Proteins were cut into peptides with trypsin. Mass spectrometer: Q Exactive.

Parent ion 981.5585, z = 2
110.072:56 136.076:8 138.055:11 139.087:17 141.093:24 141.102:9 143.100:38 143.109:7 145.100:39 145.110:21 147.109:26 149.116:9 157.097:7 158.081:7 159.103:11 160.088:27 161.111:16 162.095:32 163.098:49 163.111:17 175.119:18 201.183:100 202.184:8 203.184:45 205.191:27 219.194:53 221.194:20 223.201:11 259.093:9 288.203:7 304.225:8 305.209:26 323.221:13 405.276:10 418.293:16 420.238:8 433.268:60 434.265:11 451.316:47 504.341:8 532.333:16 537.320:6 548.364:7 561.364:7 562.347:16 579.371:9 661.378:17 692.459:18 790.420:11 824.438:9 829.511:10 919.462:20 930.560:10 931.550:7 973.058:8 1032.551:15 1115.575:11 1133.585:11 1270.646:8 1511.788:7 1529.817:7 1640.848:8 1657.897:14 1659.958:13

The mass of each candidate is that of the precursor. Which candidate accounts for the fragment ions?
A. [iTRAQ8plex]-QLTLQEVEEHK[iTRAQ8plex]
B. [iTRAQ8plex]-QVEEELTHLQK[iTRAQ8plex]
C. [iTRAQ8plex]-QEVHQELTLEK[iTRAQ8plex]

Candidate B: [iTRAQ8plex]-QVEEELTHLQK[iTRAQ8plex].

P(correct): 0.99
Peak annotations: 433.27 b1; 110.07 immonium H; 451.32 y1; 305.21 cleaved tag; 919.46 b5; 692.46 y3; 661.38 b3; 532.33 b2; 562.35 y2-NH3; 1032.55 b6; 1133.59 b7; 1115.58 b7-H2O; 790.42 b4; 829.51 y4; 930.56 y5; 405.28 a1; 579.37 y2; 1270.65 b8; 504.34 a2; 1511.79 b10; 561.36 y2-H2O; 1529.82 y10